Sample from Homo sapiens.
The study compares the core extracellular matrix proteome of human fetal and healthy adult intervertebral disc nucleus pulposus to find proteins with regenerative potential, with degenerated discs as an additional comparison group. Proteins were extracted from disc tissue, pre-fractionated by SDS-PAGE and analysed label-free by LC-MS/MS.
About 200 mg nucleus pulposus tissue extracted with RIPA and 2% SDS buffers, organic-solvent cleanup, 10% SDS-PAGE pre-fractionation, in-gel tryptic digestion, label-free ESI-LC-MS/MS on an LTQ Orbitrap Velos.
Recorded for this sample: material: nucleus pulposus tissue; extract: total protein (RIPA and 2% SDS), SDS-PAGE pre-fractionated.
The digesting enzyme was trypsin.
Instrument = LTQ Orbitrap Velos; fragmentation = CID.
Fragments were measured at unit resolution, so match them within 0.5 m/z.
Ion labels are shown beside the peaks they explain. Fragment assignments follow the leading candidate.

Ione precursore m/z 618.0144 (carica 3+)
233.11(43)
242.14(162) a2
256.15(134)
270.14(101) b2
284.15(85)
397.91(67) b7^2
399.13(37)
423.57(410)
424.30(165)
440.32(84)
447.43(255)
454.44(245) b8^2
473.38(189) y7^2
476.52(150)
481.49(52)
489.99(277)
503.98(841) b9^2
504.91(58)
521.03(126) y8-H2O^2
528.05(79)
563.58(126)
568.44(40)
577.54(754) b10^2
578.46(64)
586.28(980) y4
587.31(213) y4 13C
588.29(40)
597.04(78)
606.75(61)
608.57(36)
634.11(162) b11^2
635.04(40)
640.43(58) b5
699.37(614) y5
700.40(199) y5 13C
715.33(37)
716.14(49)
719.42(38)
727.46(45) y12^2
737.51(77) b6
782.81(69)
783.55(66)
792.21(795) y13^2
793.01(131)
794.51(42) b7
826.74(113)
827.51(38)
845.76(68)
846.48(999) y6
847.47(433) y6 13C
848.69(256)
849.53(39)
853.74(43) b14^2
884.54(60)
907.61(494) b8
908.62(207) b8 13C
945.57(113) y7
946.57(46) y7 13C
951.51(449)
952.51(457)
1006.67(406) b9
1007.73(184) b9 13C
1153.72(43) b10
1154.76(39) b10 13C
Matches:
#1 [+57.0215]-VLEKLPGLVFLYM[+15.9949]EK (85%)
Chemical formula: C88H142N18O23S | Calculated mass: 1851.0216 Da | Matched intensity: 67% | Species: Homo sapiens